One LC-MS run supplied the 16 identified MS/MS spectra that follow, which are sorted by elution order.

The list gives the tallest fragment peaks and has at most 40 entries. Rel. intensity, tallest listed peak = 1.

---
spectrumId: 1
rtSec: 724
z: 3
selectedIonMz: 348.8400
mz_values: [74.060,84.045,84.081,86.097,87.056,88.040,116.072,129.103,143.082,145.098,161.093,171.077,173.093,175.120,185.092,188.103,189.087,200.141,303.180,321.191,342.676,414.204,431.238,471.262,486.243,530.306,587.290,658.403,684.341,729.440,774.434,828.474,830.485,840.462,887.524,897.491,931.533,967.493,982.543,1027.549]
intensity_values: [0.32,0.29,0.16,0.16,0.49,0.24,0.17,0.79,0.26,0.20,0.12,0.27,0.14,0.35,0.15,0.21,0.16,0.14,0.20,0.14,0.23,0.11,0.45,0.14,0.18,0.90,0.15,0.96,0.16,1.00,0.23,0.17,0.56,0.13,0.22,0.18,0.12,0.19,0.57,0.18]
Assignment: STATPTSSHR
Probability: 90%
Runners-up: none
Chemical formula: C41H69N15O17 | Explained intensity: 16%
Marked peaks:
175.120 → y1
74.060 → imm. T
171.077 → b2-H2O
342.676 → y6++
486.243 → y4
189.087 → b2
684.341 → y6
587.290 → y5
161.093 → a2
Probable co-eluting peptide: NTTAKVQQR/3 at m/z 349.20, with y2 303.180, y3 431.238, y4 530.306, y5 658.403, y6 729.440, y7 830.485, y8 931.533

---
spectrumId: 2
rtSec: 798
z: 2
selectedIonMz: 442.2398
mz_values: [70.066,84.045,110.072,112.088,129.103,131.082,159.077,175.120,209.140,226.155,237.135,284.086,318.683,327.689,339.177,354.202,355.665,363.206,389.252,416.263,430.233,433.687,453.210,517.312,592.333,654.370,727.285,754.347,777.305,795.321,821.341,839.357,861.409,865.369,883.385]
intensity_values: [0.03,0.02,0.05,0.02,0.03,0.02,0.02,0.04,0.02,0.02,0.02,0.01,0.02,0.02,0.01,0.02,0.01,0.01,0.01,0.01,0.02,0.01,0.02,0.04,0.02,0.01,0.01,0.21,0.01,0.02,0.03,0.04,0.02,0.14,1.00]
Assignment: SAAHTVAAR
Probability: 90%
Runners-up: none
Chemical formula: C36H62N14O12 | Explained intensity: 14%
Marked peaks:
110.072 → imm. H
517.312 → y5
175.120 → y1
159.077 → b2
318.683 → y6-H2O++
131.082 → a2
327.689 → y6++
354.202 → y7-H2O++
112.088 → imm. R-NH3
416.263 → y4
363.206 → y7++
654.370 → y6

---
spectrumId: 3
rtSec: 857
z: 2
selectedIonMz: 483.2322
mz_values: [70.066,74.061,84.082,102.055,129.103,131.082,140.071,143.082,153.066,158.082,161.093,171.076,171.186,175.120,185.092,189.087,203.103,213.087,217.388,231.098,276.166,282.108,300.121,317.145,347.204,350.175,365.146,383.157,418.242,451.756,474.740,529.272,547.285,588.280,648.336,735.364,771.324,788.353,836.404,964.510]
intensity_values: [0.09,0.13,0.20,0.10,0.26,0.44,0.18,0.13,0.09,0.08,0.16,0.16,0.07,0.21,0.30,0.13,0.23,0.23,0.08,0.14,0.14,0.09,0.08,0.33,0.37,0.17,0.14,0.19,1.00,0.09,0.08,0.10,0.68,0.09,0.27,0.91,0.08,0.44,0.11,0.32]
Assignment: ETSTEAATR
Probability: 99%
Runners-up: none
Chemical formula: C37H64N12O18 | Explained intensity: 57%
Marked peaks:
418.242 → y4
735.364 → y7
547.285 → y5
347.204 → y3
648.336 → y6
203.103 → a2
213.087 → b2-H2O
175.120 → y1
171.076 → internal TS-H2O
161.093 → internal TS-CO
276.166 → y2
231.098 → b2
189.087 → internal TS
143.082 → internal AA
74.061 → imm. T
529.272 → y5-H2O
102.055 → a1
300.121 → b3-H2O

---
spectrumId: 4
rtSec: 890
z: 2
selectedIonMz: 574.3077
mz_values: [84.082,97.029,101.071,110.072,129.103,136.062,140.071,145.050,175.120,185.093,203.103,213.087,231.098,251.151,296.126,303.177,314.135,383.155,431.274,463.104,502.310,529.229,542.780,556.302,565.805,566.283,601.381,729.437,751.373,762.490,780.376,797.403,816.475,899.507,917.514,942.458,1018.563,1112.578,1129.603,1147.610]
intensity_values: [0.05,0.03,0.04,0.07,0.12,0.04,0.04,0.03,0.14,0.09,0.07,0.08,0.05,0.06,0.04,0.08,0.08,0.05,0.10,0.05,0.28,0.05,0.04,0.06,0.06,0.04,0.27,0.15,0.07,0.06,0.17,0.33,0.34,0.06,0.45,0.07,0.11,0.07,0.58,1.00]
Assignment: ETTSQVAKQR
Probability: 99%
Runners-up: none
Chemical formula: C46H82N16O18 | Explained intensity: 61%
Marked peaks:
1147.610 → p
917.514 → y8
816.475 → y7
502.310 → y4
601.381 → y5
729.437 → y6
175.120 → y1
1018.563 → y9
431.274 → y3
314.135 → b3-H2O
213.087 → b2-H2O
303.177 → y2
203.103 → a2
899.507 → y8-H2O
231.098 → b2
84.082 → imm. K-NH3
529.229 → b5-H2O
101.071 → imm. Q

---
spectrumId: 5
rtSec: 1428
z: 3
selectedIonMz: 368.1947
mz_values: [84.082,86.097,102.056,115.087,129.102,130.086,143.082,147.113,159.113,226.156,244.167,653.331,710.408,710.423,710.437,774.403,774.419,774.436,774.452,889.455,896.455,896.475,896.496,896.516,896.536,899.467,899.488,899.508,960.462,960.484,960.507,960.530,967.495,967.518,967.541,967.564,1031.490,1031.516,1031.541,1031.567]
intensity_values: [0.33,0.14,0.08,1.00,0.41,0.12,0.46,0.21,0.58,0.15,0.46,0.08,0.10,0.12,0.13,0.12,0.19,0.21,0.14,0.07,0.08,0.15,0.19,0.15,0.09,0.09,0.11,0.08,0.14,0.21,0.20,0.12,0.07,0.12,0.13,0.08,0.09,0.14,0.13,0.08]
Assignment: AAADGRGM[Oxidation]LPK
Probability: 99%
Runners-up: none
Chemical formula: C45H79N15O15S | Explained intensity: 58%
Marked peaks:
115.087 → a2
244.167 → y2
143.082 → b2
129.102 → y1-H2O
84.082 → imm. K-NH3
774.436 → y7
147.113 → y1
960.484 → y9
896.496 → y9-CH4SO
226.156 → y2-H2O
86.097 → imm. L/I
1031.541 → y10
967.541 → y10-CH4SO
710.437 → y7-CH4SO
130.086 → y1-NH3
889.455 → y8

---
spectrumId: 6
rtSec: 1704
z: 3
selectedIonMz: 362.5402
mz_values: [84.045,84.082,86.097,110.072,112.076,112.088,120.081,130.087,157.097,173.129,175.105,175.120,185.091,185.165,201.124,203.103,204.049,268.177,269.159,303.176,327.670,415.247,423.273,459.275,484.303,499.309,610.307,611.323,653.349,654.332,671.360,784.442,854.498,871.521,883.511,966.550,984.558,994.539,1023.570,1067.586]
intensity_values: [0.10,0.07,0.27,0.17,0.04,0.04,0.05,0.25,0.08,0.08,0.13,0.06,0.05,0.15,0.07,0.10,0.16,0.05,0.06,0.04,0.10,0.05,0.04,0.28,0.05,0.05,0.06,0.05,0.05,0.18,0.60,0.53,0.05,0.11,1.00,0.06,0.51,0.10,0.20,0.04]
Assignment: TTVLPDRQR
Probability: 99%
Runners-up: none
Chemical formula: C45H80N16O15 | Explained intensity: 69%
Marked peaks:
883.511 → y7
671.360 → y5
784.442 → y6
984.558 → y8
459.275 → y3
86.097 → imm. L/I
654.332 → y5-NH3
175.105 → a2
327.670 → y5-NH3++
84.045 → imm. Q-NH3
203.103 → b2
173.129 → internal TV-CO
201.124 → internal TV
966.550 → y8-H2O
175.120 → y1
185.091 → b2-H2O
653.349 → y5-H2O
112.088 → imm. R-NH3
303.176 → y2

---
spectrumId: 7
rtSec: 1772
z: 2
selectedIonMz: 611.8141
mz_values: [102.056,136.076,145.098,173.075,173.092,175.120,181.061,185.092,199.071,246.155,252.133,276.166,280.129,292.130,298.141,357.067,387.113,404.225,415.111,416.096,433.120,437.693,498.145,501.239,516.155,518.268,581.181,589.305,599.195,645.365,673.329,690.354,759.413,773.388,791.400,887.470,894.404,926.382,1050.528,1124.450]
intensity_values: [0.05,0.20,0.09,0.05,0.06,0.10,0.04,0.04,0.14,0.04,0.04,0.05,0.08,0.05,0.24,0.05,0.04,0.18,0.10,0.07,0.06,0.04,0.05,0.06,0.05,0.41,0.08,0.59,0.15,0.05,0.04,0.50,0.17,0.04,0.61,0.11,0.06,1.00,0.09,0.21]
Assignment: TAYQNQQITR
Probability: 90%
Runners-up: none
Chemical formula: C51H83N17O18 | Explained intensity: 15%
Marked peaks:
136.076 → imm. Y
759.413 → y6
887.470 → y7
175.120 → y1
145.098 → a2
1050.528 → y8
173.092 → b2
645.365 → y5
276.166 → y2

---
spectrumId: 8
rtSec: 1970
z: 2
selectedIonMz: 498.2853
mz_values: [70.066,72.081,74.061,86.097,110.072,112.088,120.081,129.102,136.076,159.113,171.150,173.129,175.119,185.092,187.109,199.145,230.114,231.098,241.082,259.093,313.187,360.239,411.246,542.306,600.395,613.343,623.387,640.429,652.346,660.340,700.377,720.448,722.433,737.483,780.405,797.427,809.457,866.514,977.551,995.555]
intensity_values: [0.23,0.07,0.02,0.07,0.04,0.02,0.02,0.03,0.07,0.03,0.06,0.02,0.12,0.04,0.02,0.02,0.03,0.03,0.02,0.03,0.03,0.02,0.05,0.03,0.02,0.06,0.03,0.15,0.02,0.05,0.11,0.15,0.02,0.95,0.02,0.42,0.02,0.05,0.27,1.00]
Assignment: VVPSAAQAPR
Probability: 99%
Runners-up: none
Chemical formula: C43H74N14O13 | Explained intensity: 27%
Marked peaks:
797.427 → y8
70.066 → imm. P
175.119 → y1
700.377 → y7
72.081 → imm. V
171.150 → a2
613.343 → y6
542.306 → y5
230.114 → internal SAA
780.405 → y8-NH3
112.088 → imm. R-NH3
199.145 → b2

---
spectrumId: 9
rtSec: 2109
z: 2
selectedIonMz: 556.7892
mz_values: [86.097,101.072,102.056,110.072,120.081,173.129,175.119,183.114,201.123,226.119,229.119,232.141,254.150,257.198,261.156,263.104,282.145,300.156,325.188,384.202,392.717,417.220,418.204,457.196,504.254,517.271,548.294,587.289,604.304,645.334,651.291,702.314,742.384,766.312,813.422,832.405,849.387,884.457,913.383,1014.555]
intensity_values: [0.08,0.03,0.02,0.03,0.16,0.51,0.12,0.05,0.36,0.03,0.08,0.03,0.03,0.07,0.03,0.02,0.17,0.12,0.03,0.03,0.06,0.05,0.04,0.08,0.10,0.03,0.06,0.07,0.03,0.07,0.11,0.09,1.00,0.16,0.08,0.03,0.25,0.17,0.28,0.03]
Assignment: EVAAPGAVGGER
Probability: 99%
Runners-up: none
Chemical formula: C46H77N15O17 | Explained intensity: 49%
Marked peaks:
742.384 → y8
201.123 → a2
884.457 → y10
282.145 → b3-H2O
300.156 → b3
175.119 → y1
229.119 → b2
813.422 → y9
645.334 → y7
418.204 → y4
325.188 → internal PGAV
517.271 → y5
226.119 → internal APG
102.056 → a1
Probable co-eluting peptide: TVFDM[Oxidation]SGQGR/2 at m/z 557.25, with y2 232.141, y4 417.220, y5 504.254, y6 651.291, y7 766.312, y8 913.383

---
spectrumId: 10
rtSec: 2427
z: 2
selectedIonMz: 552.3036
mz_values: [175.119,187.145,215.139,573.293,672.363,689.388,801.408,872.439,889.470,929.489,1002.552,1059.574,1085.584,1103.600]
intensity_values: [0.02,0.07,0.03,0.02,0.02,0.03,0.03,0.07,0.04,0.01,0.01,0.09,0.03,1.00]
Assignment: TLAEVMRQR
Probability: 99%
Runners-up: none
Chemical formula: C45H82N16O14S | Explained intensity: 92%
Marked peaks:
1103.600 → p
187.145 → a2
872.439 → y7-NH3
889.470 → y7
215.139 → b2
689.388 → y5
801.408 → y6-NH3
175.119 → y1
672.363 → y5-NH3
573.293 → y4-NH3
1002.552 → y8
929.489 → b8

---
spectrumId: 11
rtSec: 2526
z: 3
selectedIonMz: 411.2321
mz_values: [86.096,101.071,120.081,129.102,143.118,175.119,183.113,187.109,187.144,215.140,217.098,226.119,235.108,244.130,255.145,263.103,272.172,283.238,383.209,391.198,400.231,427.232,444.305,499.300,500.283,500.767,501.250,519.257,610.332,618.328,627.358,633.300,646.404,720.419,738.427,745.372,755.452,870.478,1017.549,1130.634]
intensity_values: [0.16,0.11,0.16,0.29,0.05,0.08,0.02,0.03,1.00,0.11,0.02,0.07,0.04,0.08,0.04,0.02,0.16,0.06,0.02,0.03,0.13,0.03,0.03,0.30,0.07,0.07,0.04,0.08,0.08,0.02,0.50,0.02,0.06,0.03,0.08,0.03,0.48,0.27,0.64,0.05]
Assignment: TIFDKQVQPR
Probability: 99%
Runners-up: none
Chemical formula: C55H90N16O16 | Explained intensity: 86%
Marked peaks:
187.144 → a2
1017.549 → y8
627.358 → y5
755.452 → y6
499.300 → y4
870.478 → y7
272.172 → y2
86.096 → imm. L/I
120.081 → imm. F
400.231 → y3
101.071 → imm. Q
215.140 → b2
175.119 → y1
610.332 → y5-NH3
738.427 → y6-NH3
519.257 → internal FDKQ
244.130 → internal DK
500.767 → y8-NH3++
226.119 → internal QP
1130.634 → y9
255.145 → y2-NH3
235.108 → internal FD-CO
427.232 → y7-NH3++
391.198 → internal FDK
263.103 → internal FD

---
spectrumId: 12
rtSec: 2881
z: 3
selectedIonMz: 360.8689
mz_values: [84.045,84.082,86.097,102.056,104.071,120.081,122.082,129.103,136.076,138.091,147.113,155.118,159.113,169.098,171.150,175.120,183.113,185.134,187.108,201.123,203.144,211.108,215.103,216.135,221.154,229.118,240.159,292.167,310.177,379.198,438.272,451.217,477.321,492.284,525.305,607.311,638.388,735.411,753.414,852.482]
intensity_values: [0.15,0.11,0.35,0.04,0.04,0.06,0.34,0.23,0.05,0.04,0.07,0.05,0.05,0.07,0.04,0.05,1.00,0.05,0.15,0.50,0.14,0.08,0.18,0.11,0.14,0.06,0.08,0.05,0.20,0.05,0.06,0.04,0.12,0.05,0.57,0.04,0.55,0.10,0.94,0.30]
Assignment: EVVDLSKYK
Probability: 99%
Runners-up: none
Chemical formula: C49H81N11O16 | Explained intensity: 68%
Marked peaks:
753.414 → y6
525.305 → y4
638.388 → y5
201.123 → a2
86.097 → imm. L/I
852.482 → y7
129.103 → y1-H2O
310.177 → y2
215.103 → internal VD
187.108 → internal VD-CO
84.045 → imm. E-H2O
84.082 → imm. K-NH3
216.135 → internal SK
735.411 → y6-H2O
211.108 → b2-H2O
147.113 → y1
229.118 → b2
438.272 → y3
379.198 → internal SKY
492.284 → internal LSKY
136.076 → imm. Y
292.167 → y2-H2O
102.056 → a1

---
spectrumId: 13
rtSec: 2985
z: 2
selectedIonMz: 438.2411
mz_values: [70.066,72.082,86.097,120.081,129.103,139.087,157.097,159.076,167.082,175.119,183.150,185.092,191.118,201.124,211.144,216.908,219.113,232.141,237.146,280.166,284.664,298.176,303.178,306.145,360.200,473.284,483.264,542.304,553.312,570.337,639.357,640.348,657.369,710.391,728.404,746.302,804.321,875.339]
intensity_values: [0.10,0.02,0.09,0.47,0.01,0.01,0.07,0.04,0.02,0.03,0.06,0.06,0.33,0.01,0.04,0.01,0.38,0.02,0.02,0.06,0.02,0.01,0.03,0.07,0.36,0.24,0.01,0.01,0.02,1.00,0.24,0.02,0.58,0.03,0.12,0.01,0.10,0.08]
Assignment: FASPLGAGR
Probability: 99%
Runners-up: none
Chemical formula: C39H62N12O11 | Explained intensity: 94%
Marked peaks:
570.337 → y6
657.369 → y7
120.081 → imm. F
219.113 → b2
360.200 → y4
191.118 → a2
473.284 → y5
639.357 → y7-H2O
728.404 → y8
70.066 → imm. P
86.097 → imm. L/I
157.097 → internal SP-CO
306.145 → b3
183.150 → internal PL-CO
185.092 → internal SP
280.166 → internal SPL-H2O
211.144 → internal PL
159.076 → internal AS
175.119 → y1
710.391 → y8-H2O
303.178 → y3
167.082 → internal SP-H2O
237.146 → y5++
553.312 → y6-NH3
232.141 → y2
640.348 → y7-NH3
298.176 → internal SPL

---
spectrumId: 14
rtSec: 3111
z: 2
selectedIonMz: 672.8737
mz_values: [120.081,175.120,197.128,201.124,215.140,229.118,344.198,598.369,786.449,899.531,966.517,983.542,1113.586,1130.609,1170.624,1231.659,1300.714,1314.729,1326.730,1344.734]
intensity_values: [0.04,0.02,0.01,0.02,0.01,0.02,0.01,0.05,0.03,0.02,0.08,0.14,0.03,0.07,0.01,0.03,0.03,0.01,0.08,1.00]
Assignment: LTFPNSSPGLRR
Probability: 90%
Runners-up: none
Chemical formula: C59H97N19O17 | Explained intensity: 85%
Marked peaks:
1344.734 → p
983.542 → y9
966.517 → y9-NH3
1130.609 → y10
120.081 → imm. F
1113.586 → y10-NH3
1231.659 → y11
175.120 → y1
215.140 → b2
1170.624 → b11
197.128 → b2-H2O
344.198 → b3-H2O

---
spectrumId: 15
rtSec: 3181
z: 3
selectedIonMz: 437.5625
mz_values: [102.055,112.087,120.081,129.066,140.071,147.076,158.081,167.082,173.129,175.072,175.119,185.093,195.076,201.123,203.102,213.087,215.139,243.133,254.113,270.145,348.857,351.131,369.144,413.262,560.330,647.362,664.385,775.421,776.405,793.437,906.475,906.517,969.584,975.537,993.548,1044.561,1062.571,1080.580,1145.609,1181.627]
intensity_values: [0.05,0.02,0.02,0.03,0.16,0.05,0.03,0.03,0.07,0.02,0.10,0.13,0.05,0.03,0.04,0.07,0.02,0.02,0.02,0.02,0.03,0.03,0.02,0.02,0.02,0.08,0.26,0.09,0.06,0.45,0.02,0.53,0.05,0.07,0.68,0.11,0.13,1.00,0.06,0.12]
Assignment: ETSSLESFVRR
Probability: 99%
Runners-up: none
Chemical formula: C55H91N17O20 | Explained intensity: 84%
Marked peaks:
1080.580 → y9
993.548 → y8
906.517 → y7
793.437 → y6
664.385 → y5
1062.571 → y9-H2O
1181.627 → y10
175.119 → y1
775.421 → y6-H2O
647.362 → y5-NH3
173.129 → internal SL-CO
213.087 → b2-H2O
975.537 → y8-H2O
776.405 → y6-NH3
102.055 → a1
147.076 → internal SS-CO
203.102 → a2
201.123 → internal SL
112.087 → imm. R-NH3
175.072 → internal SS
413.262 → y3-NH3
120.081 → imm. F
560.330 → y4-NH3
243.133 → internal LE
215.139 → internal LE-CO

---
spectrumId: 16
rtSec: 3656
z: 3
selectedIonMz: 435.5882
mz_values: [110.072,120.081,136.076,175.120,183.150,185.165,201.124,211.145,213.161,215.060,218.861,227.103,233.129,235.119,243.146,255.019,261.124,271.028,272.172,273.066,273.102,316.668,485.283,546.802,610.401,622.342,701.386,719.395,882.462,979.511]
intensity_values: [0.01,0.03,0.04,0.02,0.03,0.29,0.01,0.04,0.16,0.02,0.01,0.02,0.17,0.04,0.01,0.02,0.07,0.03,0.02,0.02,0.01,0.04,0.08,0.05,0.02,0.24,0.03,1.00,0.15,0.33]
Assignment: IVIPYPHNVPR
Probability: 99%
Runners-up: none
Chemical formula: C62H97N17O14 | Explained intensity: 92%
Marked peaks:
719.395 → y6
979.511 → y8
185.165 → a2
622.342 → y5
233.129 → internal PY-CO
213.161 → b2
882.462 → y7
485.283 → y4
261.124 → internal PY
546.802 → y9++
136.076 → imm. Y
211.145 → internal IP
235.119 → internal PH
183.150 → internal IP-CO
272.172 → y2
175.120 → y1
243.146 → y4++
110.072 → imm. H

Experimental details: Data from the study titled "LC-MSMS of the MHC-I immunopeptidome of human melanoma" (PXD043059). The sample under study is from Homo sapiens. Recorded for this sample: extract: MHC class I immunoprecipitated peptides. The experiment did not involve protease digestion of the sample. Mass spectrometer: orbitrap.